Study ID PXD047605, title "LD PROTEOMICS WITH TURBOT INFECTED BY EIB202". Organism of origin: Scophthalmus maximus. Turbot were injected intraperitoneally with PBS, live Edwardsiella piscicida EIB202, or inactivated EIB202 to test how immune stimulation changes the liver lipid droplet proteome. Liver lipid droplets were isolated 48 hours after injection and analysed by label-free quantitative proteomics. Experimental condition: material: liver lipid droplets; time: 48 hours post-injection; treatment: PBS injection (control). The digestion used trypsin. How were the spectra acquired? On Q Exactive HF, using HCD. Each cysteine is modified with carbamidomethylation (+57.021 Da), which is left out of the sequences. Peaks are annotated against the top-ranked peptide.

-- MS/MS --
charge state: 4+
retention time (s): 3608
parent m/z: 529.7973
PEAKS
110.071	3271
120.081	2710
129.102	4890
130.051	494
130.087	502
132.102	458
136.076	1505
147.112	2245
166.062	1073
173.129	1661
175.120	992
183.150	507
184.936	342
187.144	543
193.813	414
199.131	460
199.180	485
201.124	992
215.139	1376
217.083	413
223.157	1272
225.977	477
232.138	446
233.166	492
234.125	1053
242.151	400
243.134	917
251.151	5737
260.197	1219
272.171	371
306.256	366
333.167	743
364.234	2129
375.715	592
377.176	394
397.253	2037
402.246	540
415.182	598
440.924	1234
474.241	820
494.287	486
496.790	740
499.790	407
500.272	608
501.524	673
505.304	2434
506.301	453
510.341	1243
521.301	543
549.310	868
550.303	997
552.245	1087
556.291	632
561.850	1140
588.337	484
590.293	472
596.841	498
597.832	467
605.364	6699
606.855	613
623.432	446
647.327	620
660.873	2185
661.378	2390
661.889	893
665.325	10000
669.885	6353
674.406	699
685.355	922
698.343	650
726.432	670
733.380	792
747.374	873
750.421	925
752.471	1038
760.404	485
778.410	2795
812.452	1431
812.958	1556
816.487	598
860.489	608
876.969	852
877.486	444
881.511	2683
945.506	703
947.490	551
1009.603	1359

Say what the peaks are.
665.33: b6, 605.36: y10^2+, 669.89: y11^2+, 251.15: b2, 129.10: y1-18, 110.07: imm(H), 778.41: b7, 881.51: y7, 505.30: y8^2+, 661.38: y11-17^2+, 147.11: y1, 660.87: y11-18^2+, 364.23: b3, 397.25: y3, 173.13: internal SL-28, 812.96: y14^2+ 13C, 812.45: y14^2+, 215.14: internal LE-28, 1009.60: y8, 223.16: a2, 510.34: y4, 260.20: y2, 561.85: y9^2+, 752.47: y6, 550.30: b5, 201.12: internal SL, 750.42: a7, 243.13: internal LE, 747.37: b13^2+, 876.97: y15^2+, 333.17: b6^2+, 496.79: y8-17^2+, 501.52: y17^4+, 726.43: y12^2+, 500.27: internal LKEE, 415.18: internal LEGD, 130.09: y1-17, 760.40: b7-18, 199.13: y3^2+, 623.43: y5, 217.08: internal ES

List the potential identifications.
LHLEGDIESLKEELIHLK (prob. 99%)